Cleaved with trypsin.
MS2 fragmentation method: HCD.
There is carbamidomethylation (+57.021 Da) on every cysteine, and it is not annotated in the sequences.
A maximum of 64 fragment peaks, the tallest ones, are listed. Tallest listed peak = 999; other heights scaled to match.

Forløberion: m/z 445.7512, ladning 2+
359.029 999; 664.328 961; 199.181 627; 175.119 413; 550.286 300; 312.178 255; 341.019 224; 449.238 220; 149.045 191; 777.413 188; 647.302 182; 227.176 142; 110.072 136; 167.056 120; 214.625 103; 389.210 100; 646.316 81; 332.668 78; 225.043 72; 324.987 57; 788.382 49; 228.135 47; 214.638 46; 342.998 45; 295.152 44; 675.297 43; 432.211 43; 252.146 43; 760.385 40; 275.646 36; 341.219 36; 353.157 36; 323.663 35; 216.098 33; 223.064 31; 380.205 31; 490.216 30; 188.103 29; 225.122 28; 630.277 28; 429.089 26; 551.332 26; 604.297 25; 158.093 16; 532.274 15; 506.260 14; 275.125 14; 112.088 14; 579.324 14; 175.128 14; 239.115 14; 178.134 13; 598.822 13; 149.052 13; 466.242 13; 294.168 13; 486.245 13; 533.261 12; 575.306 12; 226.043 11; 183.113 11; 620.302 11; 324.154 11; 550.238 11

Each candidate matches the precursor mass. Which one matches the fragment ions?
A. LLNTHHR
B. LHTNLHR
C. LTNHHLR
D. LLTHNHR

Choice A, LLNTHHR. Matched ions (b and y): 12 for A, 6 for B, 4 for C and 8 for D.

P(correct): 99%
Annotation: [(110.072, "immonium H"), (112.088, "immonium R-NH3"), (158.093, "y1-NH3"), (175.119, "y1"), (188.103, "int NT-CO"), (199.181, "a2"), (216.098, "int NT"), (227.176, "b2"), (228.135, "int LN"), (239.115, "int TH"), (275.125, "int HH"), (275.646, "y4²⁺"), (294.168, "y2-H2O"), (295.152, "y2-NH3"), (312.178, "y2"), (323.663, "y5-H2O²⁺"), (324.154, "y5-NH3²⁺"), (332.668, "y5²⁺"), (341.219, "b3"), (353.157, "int NTH"), (380.205, "y6-H2O²⁺"), (389.210, "y6²⁺"), (432.211, "y3-NH3"), (449.238, "y3"), (466.242, "int LNTH"), (490.216, "int NTHH"), (532.274, "y4-H2O"), (533.261, "y4-NH3"), (550.286, "y4"), (551.332, "a5"), (579.324, "b5"), (646.316, "y5-H2O"), (647.302, "y5-NH3"), (664.328, "y5"), (760.385, "y6-NH3"), (777.413, "y6")]